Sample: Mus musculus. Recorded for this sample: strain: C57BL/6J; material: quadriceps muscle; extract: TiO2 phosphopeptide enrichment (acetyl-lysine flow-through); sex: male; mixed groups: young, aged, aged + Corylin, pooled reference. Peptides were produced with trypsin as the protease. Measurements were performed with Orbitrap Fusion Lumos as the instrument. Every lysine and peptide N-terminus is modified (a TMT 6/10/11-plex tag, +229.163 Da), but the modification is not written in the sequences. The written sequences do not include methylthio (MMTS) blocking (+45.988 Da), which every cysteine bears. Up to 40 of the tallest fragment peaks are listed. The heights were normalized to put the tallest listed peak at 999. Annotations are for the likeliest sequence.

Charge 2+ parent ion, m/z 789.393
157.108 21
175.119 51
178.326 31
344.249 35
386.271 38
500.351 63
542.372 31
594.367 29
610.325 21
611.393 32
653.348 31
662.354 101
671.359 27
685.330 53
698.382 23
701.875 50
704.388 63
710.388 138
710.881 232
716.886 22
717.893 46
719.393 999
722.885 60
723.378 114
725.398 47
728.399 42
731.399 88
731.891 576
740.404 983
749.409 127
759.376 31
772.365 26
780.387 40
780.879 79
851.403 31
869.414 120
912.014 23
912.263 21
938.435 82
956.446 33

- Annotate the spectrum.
  175.119 [y1]; 685.330 [y5]; 772.365 [y6]; 869.414 [y7]; 386.271 [b1]; 542.372 [b2]; 157.108 [y1-H2O]; 851.403 [y7-H2O]; 938.435 [y8-H3PO4]; 611.393 [b3-H3PO4]; 653.348 [b9-H3PO4++]; 740.404 [prec-H3PO4++]; 780.387 [prec-H2O++]; 780.879 [prec-NH3++]

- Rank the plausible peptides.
  1. RRS[+79.9663]PSPYYSR - 98%